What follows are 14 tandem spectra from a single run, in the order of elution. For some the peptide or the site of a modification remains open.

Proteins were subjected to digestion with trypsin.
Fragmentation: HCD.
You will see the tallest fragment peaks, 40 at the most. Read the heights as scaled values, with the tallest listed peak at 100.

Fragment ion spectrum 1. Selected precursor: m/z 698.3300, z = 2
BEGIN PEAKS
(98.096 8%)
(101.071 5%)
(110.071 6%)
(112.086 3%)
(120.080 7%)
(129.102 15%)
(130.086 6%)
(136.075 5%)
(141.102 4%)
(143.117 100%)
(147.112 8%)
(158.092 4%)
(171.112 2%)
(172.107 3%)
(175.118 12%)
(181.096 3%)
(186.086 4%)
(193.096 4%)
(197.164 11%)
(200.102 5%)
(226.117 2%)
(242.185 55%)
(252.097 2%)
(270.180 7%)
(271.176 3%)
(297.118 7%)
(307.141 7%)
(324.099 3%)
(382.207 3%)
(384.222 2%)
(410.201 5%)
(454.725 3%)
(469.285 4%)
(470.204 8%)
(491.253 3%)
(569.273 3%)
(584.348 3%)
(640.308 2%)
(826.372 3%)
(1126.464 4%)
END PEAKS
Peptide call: [Carbamidomethyl]-LVNADGEAVYC[Carbamidomethyl]K (90%)
Mods: carbamidomethylation on the N-terminus and carbamidomethylation on C11; Matched intensity: 68%; Precursor neutral mass: 1394.645 Da
Fragment matches: 129.102 [y1-H2O], 130.086 [y1-NH3], 136.075 [Imm-Y], 143.117 [a1], 147.112 [y1], 158.092 [internal-NA-CO], 171.112 [b1], 186.086 [internal-NA], 242.185 [a2], 270.180 [b2], 307.141 [y2], 324.099 [internal-YC[Carbamidomethyl]], 384.222 [b3], 470.204 [y3], 569.273 [y4], 640.308 [y5], 826.372 [y7]

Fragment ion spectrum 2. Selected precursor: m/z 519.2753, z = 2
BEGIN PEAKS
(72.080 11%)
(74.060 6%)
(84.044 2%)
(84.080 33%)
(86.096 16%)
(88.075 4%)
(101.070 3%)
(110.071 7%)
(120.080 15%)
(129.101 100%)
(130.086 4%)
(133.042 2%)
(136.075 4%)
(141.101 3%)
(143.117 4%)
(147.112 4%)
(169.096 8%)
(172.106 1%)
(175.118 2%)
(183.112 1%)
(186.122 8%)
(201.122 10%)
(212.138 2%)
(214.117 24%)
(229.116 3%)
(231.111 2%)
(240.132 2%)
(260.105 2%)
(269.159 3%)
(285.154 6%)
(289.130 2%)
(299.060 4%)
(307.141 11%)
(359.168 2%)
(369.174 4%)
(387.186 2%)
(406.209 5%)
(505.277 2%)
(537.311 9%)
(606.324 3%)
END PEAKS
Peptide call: [Carbamidomethyl]-VGAFTVVC[Carbamidomethyl]K (70%) / other (30%)
Precursor neutral mass: 1036.536 Da
Fragment matches: 72.080 [Imm-V], 74.060 [Imm-T], 84.080 [Imm-K-NH3], 120.080 [Imm-F], 129.101 [a1], 130.086 [y1-NH3], 133.042 [Imm-C(cam)], 147.112 [y1], 183.112 [internal-TV-H2O], 186.122 [a2], 201.122 [internal-TV], 214.117 [b2], 260.105 [internal-VC[Carbamidomethyl]], 285.154 [b3], 289.130 [y2-H2O], 307.141 [y2], 406.209 [y3], 505.277 [y4], 606.324 [y5]

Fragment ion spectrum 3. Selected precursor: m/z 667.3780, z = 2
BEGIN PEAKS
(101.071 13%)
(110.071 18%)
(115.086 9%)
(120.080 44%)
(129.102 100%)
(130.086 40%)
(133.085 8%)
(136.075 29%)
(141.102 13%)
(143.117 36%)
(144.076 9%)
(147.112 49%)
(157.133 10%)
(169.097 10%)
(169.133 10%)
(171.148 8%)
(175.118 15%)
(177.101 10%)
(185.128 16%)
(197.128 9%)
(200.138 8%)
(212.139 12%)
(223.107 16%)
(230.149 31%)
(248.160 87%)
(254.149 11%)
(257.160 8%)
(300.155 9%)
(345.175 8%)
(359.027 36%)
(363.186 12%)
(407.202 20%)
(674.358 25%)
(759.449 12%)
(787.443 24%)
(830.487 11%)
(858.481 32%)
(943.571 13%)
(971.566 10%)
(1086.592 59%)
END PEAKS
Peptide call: SYRPVAIALDTK (99%)
Mods: none; Matched intensity: 70%; Precursor neutral mass: 1332.741 Da
Fragment matches: 129.102 [y1-H2O], 130.086 [y1-NH3], 136.075 [Imm-Y], 147.112 [y1], 157.133 [internal-AI-CO], 169.133 [internal-PV-CO], 185.128 [internal-AI], 197.128 [internal-PV], 223.107 [a2], 230.149 [y2-H2O], 248.160 [y2], 300.155 [internal-ALD], 345.175 [y3-H2O], 363.186 [y3], 407.202 [b3], 674.358 [b6], 759.449 [a7], 787.443 [b7], 830.487 [a8], 858.481 [b8], 943.571 [a9], 971.566 [b9], 1086.592 [b10]

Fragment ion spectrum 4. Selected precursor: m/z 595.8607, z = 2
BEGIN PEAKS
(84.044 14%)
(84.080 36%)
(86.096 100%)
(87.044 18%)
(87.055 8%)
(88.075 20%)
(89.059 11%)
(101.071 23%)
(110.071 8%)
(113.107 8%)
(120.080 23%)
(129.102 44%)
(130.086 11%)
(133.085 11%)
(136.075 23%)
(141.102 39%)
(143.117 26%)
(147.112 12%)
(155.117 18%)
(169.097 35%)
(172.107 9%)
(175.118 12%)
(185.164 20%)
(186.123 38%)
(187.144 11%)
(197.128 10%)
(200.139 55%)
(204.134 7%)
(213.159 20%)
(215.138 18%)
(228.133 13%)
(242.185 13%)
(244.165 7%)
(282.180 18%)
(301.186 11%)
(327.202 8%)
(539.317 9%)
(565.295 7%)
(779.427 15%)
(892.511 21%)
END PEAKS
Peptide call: [Carbamidomethyl]-IKLTITYGPK (45%) / IK[Carbamidomethyl]LTITYGPK (25%) / other (30%)
Same sequence; the site is what is uncertain.
Precursor neutral mass: 1189.707 Da
Fragment matches for the leading candidate: 84.080 [Imm-K-NH3], 86.096 [Imm-L/I], 129.102 [y1-H2O], 130.086 [y1-NH3], 136.075 [Imm-Y], 143.117 [a1], 147.112 [y1], 244.165 [y2], 282.180 [b2-NH3], 301.186 [y3], 565.295 [y5], 779.427 [y7], 892.511 [y8]

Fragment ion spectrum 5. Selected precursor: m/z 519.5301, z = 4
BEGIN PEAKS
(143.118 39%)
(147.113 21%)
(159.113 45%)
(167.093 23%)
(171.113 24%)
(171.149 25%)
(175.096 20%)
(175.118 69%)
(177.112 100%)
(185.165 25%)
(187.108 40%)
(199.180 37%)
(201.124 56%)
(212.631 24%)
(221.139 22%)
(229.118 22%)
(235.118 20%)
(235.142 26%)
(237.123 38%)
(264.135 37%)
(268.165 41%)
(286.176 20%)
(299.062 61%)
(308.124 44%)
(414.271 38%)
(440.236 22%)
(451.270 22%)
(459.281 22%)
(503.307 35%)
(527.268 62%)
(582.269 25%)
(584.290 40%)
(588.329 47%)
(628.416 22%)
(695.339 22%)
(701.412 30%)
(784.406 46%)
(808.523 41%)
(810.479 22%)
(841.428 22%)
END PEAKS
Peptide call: no confident match
Precursor neutral mass: 2074.091 Da

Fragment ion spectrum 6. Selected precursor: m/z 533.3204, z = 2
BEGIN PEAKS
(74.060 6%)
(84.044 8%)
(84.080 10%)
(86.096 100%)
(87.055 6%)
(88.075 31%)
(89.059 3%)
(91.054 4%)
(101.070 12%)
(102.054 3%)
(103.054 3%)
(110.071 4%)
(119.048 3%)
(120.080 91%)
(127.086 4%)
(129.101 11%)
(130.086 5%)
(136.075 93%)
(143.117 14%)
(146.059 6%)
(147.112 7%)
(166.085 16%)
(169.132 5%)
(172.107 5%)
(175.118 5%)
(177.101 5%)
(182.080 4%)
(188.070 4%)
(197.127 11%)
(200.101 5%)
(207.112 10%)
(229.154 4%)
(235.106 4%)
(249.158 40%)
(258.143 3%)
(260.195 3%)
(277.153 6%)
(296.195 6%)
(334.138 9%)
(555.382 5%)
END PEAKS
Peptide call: unknown
Precursor neutral mass: 1064.626 Da

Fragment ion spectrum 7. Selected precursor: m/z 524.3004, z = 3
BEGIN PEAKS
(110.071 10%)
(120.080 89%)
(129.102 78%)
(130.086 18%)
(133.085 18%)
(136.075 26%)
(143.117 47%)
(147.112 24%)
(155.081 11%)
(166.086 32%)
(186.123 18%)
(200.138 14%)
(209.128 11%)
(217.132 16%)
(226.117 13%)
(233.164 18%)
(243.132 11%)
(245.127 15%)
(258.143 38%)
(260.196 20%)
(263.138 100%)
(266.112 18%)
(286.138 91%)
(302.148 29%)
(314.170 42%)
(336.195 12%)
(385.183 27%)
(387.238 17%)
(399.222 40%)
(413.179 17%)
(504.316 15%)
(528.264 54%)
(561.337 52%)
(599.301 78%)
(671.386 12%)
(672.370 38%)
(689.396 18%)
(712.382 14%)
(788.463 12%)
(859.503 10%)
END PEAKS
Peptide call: [Carbamidomethyl]-VEIEAIAVQGPFIK (75%) / other (25%)
Precursor neutral mass: 1569.879 Da
Fragment matches: 120.080 [Imm-F], 129.102 [a1], 130.086 [y1-NH3], 147.112 [y1], 155.081 [internal-GP], 217.132 [internal-PF-CO], 243.132 [internal-EI], 245.127 [internal-PF], 258.143 [a2], 260.196 [y2], 286.138 [b2], 302.148 [internal-GPF], 314.170 [internal-IEA], 399.222 [b3], 504.316 [y4], 528.264 [b4], 561.337 [y5], 599.301 [b5], 672.370 [y6-NH3], 689.396 [y6], 712.382 [b6], 788.463 [y7], 859.503 [y8]

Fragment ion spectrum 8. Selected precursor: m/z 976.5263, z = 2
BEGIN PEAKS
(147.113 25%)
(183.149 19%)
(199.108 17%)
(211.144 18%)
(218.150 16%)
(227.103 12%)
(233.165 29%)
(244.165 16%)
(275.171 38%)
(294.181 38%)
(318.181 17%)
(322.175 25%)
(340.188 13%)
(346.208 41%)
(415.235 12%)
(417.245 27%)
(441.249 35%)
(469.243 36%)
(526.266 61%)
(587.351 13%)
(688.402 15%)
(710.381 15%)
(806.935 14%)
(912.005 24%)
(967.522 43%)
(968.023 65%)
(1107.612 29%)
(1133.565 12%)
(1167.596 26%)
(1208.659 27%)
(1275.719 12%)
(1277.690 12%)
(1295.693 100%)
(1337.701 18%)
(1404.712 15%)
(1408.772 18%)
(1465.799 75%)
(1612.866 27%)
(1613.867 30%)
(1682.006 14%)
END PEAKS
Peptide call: unidentified
Precursor neutral mass: 1951.038 Da

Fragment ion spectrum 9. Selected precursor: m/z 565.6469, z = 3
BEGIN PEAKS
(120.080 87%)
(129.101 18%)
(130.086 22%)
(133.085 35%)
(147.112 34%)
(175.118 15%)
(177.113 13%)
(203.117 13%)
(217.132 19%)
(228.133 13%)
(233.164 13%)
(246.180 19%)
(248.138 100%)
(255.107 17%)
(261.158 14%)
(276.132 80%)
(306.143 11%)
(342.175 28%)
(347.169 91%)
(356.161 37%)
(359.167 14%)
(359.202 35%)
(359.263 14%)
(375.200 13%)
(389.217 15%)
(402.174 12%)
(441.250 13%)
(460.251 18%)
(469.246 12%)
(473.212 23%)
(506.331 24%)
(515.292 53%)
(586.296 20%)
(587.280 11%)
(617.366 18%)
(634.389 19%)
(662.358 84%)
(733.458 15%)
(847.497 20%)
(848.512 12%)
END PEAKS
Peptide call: [Carbamidomethyl]-AFAISGPFNVQFLVK (70%) / other (30%)
Precursor neutral mass: 1693.919 Da
Fragment matches: 120.080 [Imm-F], 129.101 [y1-H2O], 130.086 [y1-NH3], 147.112 [y1], 228.133 [internal-VQ], 233.164 [internal-FL-CO], 246.180 [y2], 248.138 [a2], 261.158 [internal-FL], 276.132 [b2], 342.175 [internal-NVQ], 347.169 [b3], 359.167 [internal-PFN], 359.263 [y3], 375.200 [internal-VQF], 389.217 [internal-QFL], 460.251 [b4], 506.331 [y4], 586.296 [b6-H2O], 617.366 [y5-NH3], 634.389 [y5], 733.458 [y6], 847.497 [y7]

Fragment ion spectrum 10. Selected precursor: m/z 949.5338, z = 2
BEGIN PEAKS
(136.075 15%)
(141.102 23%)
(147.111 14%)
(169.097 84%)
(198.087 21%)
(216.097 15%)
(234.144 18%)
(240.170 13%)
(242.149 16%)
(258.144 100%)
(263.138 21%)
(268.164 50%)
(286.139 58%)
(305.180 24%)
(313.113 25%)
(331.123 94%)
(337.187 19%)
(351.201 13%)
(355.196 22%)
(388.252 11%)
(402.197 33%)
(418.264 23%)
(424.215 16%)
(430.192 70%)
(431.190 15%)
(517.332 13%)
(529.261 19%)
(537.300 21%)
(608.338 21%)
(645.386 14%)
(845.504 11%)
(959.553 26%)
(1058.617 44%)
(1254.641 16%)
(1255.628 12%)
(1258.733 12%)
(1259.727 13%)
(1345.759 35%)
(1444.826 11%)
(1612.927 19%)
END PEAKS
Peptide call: [Carbamidomethyl]-VEPAVSSIVNSIQVLASK (65%) / VE[Carbamidomethyl]PAVSSIVNSIQVLASK (5%) / other (30%)
Same sequence; the site is what is uncertain.
Precursor neutral mass: 1897.053 Da
Fragment matches for the leading candidate: 141.102 [internal-PA-CO], 147.111 [y1], 169.097 [internal-PA], 234.144 [y2], 242.149 [internal-IQ], 258.144 [a2], 268.164 [internal-PAV], 286.139 [b2], 305.180 [y3], 355.196 [a3], 418.264 [y4], 517.332 [y5], 645.386 [y6], 845.504 [y8], 959.553 [y9], 1058.617 [y10], 1258.733 [y12], 1259.727 [y12 isotope], 1345.759 [y13], 1444.826 [y14], 1612.927 [y16]

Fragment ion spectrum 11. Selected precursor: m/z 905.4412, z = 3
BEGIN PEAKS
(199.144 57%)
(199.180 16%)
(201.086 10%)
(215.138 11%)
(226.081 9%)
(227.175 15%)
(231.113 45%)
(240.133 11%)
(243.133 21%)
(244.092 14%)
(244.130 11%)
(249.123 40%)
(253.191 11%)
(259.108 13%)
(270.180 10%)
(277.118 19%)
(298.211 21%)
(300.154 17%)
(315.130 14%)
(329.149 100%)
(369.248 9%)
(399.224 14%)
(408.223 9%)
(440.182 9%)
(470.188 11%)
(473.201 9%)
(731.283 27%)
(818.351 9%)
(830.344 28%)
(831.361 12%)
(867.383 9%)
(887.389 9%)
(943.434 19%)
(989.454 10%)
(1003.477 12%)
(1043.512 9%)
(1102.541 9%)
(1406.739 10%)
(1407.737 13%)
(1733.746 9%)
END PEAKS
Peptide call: VVVAENFDDIVNEEDKDVLIEFY (90%)
Mods: none; Matched intensity: 38%; Precursor neutral mass: 2713.302 Da
Fragment matches: 199.144 [b2], 270.180 [internal-VVA], 298.211 [b3], 300.154 [internal-VAE], 315.130 [internal-AEN], 329.149 [y2], 369.248 [b4], 399.224 [internal-VVAE], 440.182 [y3-H2O], 989.454 [b9], 1102.541 [b10]

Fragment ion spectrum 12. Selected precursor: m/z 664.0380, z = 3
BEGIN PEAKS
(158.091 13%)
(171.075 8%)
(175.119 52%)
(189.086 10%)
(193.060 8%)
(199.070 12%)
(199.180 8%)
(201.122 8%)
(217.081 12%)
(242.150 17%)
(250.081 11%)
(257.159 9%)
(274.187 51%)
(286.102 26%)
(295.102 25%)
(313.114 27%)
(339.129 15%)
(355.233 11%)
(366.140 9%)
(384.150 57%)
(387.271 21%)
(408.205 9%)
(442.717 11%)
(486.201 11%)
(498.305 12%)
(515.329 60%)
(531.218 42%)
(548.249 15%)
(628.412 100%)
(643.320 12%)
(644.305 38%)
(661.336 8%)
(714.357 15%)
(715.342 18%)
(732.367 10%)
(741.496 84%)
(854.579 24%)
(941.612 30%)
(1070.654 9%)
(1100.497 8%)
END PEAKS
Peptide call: no confident match
Precursor neutral mass: 1989.092 Da

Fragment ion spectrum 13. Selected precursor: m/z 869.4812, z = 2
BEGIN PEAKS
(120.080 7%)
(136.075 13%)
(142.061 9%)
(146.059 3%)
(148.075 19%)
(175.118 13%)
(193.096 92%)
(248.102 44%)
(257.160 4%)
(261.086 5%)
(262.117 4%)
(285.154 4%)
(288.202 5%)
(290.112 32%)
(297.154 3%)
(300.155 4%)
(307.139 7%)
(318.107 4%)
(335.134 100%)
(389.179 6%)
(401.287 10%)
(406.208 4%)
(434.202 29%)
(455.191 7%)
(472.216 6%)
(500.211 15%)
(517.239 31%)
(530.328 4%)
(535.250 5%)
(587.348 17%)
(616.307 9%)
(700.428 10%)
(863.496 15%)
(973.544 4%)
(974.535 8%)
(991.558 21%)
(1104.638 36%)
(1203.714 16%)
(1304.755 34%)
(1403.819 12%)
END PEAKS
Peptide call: [Carbamidomethyl]-YNVTVIQYIGELLR (65%) / other (35%)
Precursor neutral mass: 1736.948 Da
Fragment matches: 136.075 [Imm-Y], 175.118 [y1], 193.096 [a1], 288.202 [y2], 300.155 [internal-IGE], 307.139 [a2], 318.107 [b2-NH3], 335.134 [b2], 401.287 [y3], 406.208 [a3], 434.202 [b3], 517.239 [b4-H2O], 530.328 [y4], 535.250 [b4], 587.348 [y5], 616.307 [b5-H2O], 700.428 [y6], 863.496 [y7], 973.544 [y8-H2O], 974.535 [y8-NH3], 991.558 [y8], 1104.638 [y9], 1203.714 [y10], 1304.755 [y11], 1403.819 [y12]

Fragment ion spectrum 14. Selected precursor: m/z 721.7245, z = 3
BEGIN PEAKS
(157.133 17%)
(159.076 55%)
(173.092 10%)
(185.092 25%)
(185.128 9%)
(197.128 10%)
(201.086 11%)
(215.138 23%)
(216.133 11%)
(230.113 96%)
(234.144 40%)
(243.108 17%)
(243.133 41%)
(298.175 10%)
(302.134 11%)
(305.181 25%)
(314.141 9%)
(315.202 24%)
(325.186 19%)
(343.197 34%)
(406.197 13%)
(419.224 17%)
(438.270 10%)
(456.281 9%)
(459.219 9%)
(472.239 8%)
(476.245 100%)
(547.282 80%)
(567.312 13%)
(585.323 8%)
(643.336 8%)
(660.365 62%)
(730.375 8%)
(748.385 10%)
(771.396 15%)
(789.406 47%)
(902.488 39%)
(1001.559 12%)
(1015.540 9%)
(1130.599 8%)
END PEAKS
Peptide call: unidentified
Precursor neutral mass: 2162.152 Da